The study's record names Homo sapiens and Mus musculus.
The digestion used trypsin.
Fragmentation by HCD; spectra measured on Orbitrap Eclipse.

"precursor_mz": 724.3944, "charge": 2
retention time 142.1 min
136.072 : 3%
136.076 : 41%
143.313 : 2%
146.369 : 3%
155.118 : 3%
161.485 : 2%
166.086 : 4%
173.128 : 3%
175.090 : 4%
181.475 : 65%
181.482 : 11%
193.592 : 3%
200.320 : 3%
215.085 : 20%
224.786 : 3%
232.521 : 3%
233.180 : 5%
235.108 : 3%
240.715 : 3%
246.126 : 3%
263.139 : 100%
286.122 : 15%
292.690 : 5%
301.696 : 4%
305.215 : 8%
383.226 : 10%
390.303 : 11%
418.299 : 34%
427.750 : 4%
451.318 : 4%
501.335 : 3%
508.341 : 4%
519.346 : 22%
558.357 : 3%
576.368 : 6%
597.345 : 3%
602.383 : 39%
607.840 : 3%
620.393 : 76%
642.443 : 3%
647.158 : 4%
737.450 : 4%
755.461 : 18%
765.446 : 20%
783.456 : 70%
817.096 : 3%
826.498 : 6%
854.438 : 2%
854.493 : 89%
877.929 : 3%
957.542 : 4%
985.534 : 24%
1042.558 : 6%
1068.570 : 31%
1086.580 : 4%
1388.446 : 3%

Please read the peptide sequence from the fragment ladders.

The uncharged mass of the precursor at m/z 724.3944 (2+) is 1446.774 Da.

b ions in order from the N-terminus, measured from a proton (1.007):
b1 418.299: +417.292 = L/I with the terminal +304.21
b2 519.346: +101.047 = T
b3 620.393: +101.047 = T
b4 783.456: +163.063 = Y
b5 854.493: +71.037 = A
b6 985.534: +131.041 = M
b7 1086.580: +101.046 = T
Difference between MH+ less water and the last b ion: 343.19 = an open gap

Together the steps give (tmtpro)-LTTYAMT(343.19 Da), with each open stretch written as its mass. L is written for L/I.

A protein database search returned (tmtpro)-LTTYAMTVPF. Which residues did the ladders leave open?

343.19 = VPF (calculated 343.190)
The peptide's calculated mass is 1446.775 Da.

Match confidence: 0.99
Peaks accounted for:
- 136.076: Y immonium
- 166.086: y1
- 235.108: internal YA
- 263.139: y2
- 305.215: whole tag
- 390.303: a1
- 418.299: b1
- 501.335: b2-H2O
- 519.346: b2
- 602.383: b3-H2O
- 620.393: b3
- 755.461: a4
- 765.446: b4-H2O
- 783.456: b4
- 826.498: a5
- 854.493: b5
- 957.542: a6
- 985.534: b6
- 1068.570: b7-H2O
- 1086.580: b7